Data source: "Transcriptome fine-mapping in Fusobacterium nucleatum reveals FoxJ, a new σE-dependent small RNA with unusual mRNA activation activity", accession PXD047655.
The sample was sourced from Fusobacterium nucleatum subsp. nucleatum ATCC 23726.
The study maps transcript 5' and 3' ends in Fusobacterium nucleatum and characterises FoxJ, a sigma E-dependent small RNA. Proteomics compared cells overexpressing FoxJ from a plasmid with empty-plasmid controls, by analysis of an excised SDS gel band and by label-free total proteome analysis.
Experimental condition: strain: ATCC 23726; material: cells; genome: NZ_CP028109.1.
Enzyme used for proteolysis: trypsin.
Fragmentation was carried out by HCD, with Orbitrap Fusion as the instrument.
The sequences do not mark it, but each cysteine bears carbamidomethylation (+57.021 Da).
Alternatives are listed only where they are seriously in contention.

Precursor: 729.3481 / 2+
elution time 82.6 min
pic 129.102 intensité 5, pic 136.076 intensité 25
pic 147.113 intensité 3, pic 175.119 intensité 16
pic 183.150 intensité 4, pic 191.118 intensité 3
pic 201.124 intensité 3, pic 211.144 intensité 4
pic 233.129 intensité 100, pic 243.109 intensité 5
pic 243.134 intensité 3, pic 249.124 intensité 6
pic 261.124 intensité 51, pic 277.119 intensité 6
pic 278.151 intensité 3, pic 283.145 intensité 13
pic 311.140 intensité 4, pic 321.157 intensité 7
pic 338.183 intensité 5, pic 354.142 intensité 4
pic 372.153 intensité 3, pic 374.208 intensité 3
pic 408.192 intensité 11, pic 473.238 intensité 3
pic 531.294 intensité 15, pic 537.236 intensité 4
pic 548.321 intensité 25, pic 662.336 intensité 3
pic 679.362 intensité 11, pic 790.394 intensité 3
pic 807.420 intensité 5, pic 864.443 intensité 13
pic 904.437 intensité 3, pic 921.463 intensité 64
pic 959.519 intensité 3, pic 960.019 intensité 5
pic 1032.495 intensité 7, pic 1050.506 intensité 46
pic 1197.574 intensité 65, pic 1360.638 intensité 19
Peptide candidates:
1) PYFEGGQMPIYR - 99%
Modified residues: none | Formula: C68H96N16O18S | Calculated monoisotopic mass: 1456.6809 Da | Precursor mass error: +0.5 ppm | Explained intensity: 94% | Cleavages seen: 10 of 11 | Protein match: Large ribosomal subunit protein uL15 (rplO, Q8RIH5) | Observed mass: 1456.682 Da
Fragment assignments: y1+ at 175.119 | y2+ at 338.183 | y4+ at 548.321 | y5+ at 679.362 | y6+ at 807.420 | y7+ at 864.443 | y8+ at 921.463 | y9+ at 1050.506 | y10+ at 1197.574 | y11+ at 1360.638 | b2+ at 261.124 | b3+ at 408.192 | b4+ at 537.236 | y2-NH3+ at 321.157 | y4-NH3+ at 531.294 | y5-NH3+ at 662.336 | y6-NH3+ at 790.394 | y8-NH3+ at 904.437 | y9-H2O+ at 1032.495 | a2+ at 233.129 | int(PI-CO) at 183.150 | int(PI) at 211.144 | int(GGQ) at 243.109 | int(FE-CO) at 249.124 | int(FE) at 277.119 | int(YF-CO) at 283.145 | int(YF) at 311.140 | int(EGGQ) at 372.153 | int(PIY) at 374.208 | immonium Y at 136.076